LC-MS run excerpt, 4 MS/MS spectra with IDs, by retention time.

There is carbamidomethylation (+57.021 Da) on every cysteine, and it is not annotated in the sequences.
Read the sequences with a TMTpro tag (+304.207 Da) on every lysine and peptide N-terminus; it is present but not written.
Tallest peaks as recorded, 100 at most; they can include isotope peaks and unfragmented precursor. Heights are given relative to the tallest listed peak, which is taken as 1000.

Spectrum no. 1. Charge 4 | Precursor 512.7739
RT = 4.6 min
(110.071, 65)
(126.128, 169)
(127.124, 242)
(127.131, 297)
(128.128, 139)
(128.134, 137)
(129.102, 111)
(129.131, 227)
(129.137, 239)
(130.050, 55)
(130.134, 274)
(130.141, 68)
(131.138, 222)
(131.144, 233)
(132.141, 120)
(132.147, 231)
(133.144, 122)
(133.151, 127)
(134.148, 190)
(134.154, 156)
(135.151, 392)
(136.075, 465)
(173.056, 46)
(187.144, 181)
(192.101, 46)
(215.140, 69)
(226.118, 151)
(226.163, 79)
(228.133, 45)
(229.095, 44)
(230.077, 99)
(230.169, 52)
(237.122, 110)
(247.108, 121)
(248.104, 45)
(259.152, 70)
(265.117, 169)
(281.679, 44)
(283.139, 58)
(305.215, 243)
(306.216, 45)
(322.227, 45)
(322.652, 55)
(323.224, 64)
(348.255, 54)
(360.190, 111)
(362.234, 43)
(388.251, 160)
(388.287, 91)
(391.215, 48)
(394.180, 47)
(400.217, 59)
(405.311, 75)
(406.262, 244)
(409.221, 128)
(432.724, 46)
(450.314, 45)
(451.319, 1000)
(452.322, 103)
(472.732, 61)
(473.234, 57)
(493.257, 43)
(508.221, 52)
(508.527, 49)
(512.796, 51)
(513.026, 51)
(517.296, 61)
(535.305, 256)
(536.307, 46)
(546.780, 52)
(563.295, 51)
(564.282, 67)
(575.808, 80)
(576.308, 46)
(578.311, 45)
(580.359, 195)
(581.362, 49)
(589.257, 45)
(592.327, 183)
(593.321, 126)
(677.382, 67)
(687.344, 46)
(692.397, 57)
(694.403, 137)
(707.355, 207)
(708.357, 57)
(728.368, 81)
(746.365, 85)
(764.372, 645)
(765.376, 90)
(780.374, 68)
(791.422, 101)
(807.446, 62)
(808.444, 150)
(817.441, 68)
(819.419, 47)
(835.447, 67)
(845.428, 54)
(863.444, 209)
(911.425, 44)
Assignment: TEGDGVYTLNNEK (confidence 99%)
Error: -2.6 ppm
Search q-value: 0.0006
Protein's organism: Homo sapiens
Stretches of unproven order: Y7-L9
Peaks accounted for: tag reporter = 126.13; tag reporter = 127.12; tag reporter = 127.13; tag reporter = 128.13; tag reporter = 128.13; tag reporter = 129.13; tag reporter = 129.14; tag reporter = 130.13; tag reporter = 130.14; tag reporter = 131.14; tag reporter = 131.14; tag reporter = 132.14; tag reporter = 132.15; tag reporter = 133.14; tag reporter = 133.15; tag reporter = 134.15; tag reporter = 134.15; tag reporter = 135.15; immonium Y = 136.08; int(GD) = 173.06; int(TL-28) = 187.14; int(TL) = 215.14; y1^2+ = 226.16; int(LN) = 228.13; int(NN) = 229.10; int(GDG) = 230.08; int(YT-28) = 237.12; int(YT-18) = 247.11; int(YT) = 265.12; y2-18^2+ = 281.68; cleaved tag = 305.22; cleaved tag 13C = 306.22; b1 = 406.26; y1 = 451.32; y1 13C = 452.32; b2-18 = 517.30; b2 = 535.31; b2 13C = 536.31; y2 = 580.36; y2 13C = 581.36; b3 = 592.33; y7^2+ = 593.32; y3-17 = 677.38; y3 = 694.40; b4 = 707.36; b4 13C = 708.36; b5-18 = 746.37; b5 = 764.37; b5 13C = 765.38; y4-17 = 791.42; y4 = 808.44; a6 = 835.45; b6-18 = 845.43; b6 = 863.44

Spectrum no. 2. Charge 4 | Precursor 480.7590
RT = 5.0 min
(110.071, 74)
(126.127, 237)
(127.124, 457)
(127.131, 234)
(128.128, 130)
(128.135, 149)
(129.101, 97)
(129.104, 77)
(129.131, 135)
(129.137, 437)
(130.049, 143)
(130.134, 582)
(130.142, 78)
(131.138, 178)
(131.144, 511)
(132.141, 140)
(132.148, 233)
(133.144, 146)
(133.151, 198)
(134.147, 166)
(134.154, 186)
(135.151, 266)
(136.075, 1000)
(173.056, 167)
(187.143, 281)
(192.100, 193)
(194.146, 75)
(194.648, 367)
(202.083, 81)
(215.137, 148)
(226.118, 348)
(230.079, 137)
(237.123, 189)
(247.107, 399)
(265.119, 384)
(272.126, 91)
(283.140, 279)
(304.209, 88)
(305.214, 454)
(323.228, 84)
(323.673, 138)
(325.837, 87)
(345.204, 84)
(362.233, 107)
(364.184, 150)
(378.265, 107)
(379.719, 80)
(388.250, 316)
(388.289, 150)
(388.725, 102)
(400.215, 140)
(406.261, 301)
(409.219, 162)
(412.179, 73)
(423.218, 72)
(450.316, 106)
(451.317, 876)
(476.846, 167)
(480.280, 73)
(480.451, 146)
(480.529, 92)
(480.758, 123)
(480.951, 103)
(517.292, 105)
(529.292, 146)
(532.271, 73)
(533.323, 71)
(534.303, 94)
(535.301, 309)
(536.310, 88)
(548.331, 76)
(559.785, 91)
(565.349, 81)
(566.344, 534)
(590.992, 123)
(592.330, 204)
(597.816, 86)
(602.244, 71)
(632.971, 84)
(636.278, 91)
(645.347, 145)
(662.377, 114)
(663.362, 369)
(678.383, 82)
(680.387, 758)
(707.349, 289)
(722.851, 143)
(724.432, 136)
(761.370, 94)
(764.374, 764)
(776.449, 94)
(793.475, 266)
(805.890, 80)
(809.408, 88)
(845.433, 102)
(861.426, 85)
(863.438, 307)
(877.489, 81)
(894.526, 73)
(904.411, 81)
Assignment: TEGDGVYTLNDK (confidence 99%)
Error: -3.3 ppm
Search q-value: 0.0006
Stretches of unproven order: none
Peaks accounted for: tag reporter = 126.13; tag reporter = 127.12; tag reporter = 127.13; tag reporter = 128.13; tag reporter = 128.14; tag reporter = 129.13; tag reporter = 129.14; tag reporter = 130.13; tag reporter = 130.14; tag reporter = 131.14; tag reporter = 131.14; tag reporter = 132.14; tag reporter = 132.15; tag reporter = 133.14; tag reporter = 133.15; tag reporter = 134.15; tag reporter = 134.15; tag reporter = 135.15; immonium Y = 136.08; int(GD) = 173.06; int(TL-28) = 187.14; int(TL) = 215.14; int(YT-28) = 237.12; int(YT-18) = 247.11; int(YT) = 265.12; int(DGV) = 272.13; cleaved tag = 305.21; int(VYT) = 364.18; a1 = 378.27; y4-17^2+ = 388.73; b1 = 406.26; y1 = 451.32; precursor^4+ = 480.76; b2-18 = 517.29; y6^2+ = 529.29; b2 = 535.30; y2-18 = 548.33; y2 = 566.34; b3 = 592.33; y3-18 = 662.38; y3-17 = 663.36; y3 = 680.39; b4 = 707.35; b5 = 764.37; y4-17 = 776.45; y4 = 793.48; b6-18 = 845.43; b6 = 863.44; y5-17 = 877.49; y5 = 894.53

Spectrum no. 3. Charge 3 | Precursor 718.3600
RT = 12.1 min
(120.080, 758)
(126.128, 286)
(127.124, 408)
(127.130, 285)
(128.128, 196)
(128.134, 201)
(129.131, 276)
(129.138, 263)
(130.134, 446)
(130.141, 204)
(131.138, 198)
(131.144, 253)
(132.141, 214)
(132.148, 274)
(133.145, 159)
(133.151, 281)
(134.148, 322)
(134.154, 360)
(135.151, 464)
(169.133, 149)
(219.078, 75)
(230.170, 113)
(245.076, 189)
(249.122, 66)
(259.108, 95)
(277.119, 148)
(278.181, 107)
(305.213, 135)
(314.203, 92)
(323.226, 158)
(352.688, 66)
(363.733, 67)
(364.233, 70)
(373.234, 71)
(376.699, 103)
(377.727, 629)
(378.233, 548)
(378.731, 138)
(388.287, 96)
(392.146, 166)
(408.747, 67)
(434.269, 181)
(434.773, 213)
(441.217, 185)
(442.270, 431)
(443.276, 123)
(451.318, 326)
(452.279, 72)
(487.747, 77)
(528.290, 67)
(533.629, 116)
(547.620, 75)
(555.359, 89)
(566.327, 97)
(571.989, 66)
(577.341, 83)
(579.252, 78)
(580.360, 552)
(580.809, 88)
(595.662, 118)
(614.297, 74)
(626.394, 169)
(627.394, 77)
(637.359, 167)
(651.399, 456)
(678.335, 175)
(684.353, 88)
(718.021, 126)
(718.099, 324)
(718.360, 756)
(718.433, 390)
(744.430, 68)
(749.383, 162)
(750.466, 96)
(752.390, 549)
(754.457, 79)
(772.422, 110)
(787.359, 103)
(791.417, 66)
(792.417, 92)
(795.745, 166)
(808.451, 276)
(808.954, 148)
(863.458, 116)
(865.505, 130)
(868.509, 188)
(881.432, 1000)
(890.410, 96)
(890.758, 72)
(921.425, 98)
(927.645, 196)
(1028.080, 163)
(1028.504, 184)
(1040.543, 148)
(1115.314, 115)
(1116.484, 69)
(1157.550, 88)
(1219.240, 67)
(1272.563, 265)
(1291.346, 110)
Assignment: FNADEFEDMVAEK (confidence 99%)
Error: -2.9 ppm
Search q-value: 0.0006
Protein's organism: Homo sapiens
Stretches of unproven order: none
Peaks accounted for: immonium F = 120.08; tag reporter = 126.13; tag reporter = 127.12; tag reporter = 127.13; tag reporter = 128.13; tag reporter = 128.13; tag reporter = 129.13; tag reporter = 129.14; tag reporter = 130.13; tag reporter = 130.14; tag reporter = 131.14; tag reporter = 131.14; tag reporter = 132.14; tag reporter = 132.15; tag reporter = 133.15; tag reporter = 133.15; tag reporter = 134.15; tag reporter = 134.15; tag reporter = 135.15; cleaved tag = 305.21; int(DEF) = 392.15; y1 = 451.32; b1 = 452.28; b2 = 566.33; y2 = 580.36; b3 = 637.36; y3 = 651.40; precursor^3+ = 718.36; y4 = 750.47; b4 = 752.39; b5 = 881.43; b6 = 1028.50; b7 = 1157.55; b8 = 1272.56

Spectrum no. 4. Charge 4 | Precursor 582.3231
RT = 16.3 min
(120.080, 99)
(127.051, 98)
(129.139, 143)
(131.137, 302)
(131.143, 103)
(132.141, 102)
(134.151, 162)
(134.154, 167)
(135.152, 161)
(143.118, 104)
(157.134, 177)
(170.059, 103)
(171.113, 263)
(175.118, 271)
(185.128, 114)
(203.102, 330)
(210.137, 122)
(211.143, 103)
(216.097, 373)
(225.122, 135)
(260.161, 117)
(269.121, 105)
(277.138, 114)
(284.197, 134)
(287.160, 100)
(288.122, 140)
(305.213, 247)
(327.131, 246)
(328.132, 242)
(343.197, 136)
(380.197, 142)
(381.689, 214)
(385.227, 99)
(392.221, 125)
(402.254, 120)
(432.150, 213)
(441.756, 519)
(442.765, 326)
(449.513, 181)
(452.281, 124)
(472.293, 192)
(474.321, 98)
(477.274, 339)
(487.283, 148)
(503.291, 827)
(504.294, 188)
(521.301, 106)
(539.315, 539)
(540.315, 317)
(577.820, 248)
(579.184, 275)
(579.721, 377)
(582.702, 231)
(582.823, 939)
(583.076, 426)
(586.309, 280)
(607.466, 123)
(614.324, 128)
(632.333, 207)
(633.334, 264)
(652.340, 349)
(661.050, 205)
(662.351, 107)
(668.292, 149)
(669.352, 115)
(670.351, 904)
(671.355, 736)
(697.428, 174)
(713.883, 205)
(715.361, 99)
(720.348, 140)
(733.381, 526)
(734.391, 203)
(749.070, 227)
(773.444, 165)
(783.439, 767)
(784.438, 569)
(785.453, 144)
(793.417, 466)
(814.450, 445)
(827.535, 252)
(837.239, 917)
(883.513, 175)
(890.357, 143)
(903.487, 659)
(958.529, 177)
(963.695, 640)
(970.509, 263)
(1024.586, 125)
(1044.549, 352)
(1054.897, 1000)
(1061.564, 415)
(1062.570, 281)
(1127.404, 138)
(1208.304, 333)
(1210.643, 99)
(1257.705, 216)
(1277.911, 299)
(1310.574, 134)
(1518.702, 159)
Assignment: FSMLVAAIQSAGLTETLNR (confidence 99%)
Error: -2.3 ppm
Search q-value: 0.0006
Protein's organism: Homo sapiens
Stretches of unproven order: V5-A7, I8-Q9, S10-A11, G12-L13, T16-N18
Peaks accounted for: immonium F = 120.08; tag reporter = 129.14; tag reporter = 131.14; tag reporter = 131.14; tag reporter = 132.14; tag reporter = 134.15; tag reporter = 134.15; tag reporter = 135.15; y1 = 175.12; int(SAG) = 216.10; int(LVA) = 284.20; cleaved tag = 305.21; int(AGLT) = 343.20; b1 = 452.28; y4 = 503.29; y4 13C = 504.29; b2-18 = 521.30; b2 = 539.32; b2 13C = 540.32; precursor-18^4+ = 577.82; y11-18^2+ = 586.31; y5-18 = 614.32; y5 = 632.33; b3-18 = 652.34; b3 = 670.35; b3 13C = 671.36; y14-18^2+ = 713.88; y6-18 = 715.36; y6 = 733.38; y6 13C = 734.39; b4 = 783.44; b4 13C = 784.44; y8 = 903.49; b7 = 1024.59; y10 = 1061.56; y10 13C = 1062.57

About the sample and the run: The biological material was derived from Homo sapiens. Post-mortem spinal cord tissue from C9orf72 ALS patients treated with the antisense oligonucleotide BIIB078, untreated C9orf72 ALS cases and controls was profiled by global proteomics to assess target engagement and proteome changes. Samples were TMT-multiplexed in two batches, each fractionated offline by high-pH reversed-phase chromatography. Protein digestion was performed with trypsin. Fragmentation: HCD; instrument: Orbitrap Astral.